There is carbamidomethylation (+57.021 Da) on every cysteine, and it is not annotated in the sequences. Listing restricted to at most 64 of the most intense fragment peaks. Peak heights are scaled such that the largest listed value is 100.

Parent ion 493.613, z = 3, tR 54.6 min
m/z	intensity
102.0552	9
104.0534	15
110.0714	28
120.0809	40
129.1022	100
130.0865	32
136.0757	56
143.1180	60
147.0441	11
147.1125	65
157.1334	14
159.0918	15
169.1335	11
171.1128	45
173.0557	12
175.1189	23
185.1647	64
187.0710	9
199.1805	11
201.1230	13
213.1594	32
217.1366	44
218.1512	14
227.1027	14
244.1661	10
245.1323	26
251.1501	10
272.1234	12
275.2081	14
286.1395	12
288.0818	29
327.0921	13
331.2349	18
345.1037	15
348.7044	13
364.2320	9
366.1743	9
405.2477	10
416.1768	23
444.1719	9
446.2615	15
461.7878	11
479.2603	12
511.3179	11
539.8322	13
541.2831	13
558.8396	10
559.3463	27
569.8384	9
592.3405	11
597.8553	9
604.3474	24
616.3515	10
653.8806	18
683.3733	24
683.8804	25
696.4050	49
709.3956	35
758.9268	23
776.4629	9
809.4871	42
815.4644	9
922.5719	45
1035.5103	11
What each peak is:
ion	m/z
imm. H	110.0714
y1-H2O	129.1022
y1-NH3	130.0865
a2	143.1180
y1	147.1125
b2	171.1128
y2-NH3	201.1230
y2	218.1512
int. DGV	272.1234
b3	286.1395
int. GDD	288.0818
y3	331.2349
int. GDDG	345.1037
y6++	348.7044
int. LLH	364.2320
int. HID	366.1743
y7++	405.2477
y4	446.2615
y8++	461.7878
int. LHID	479.2603
y9++	511.3179
y10++	539.8322
y5	559.3463
y13++	683.3733
y13++ 13C	683.8804
y6	696.4050
y7	809.4871
y8	922.5719
Candidate: LGDDGVLLHIDLAK (secure)
Explained intensity: 53%; Cleavages seen: 13 of 13

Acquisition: Peptides were generated by digestion with trypsin. Spectra from Q Exactive HF.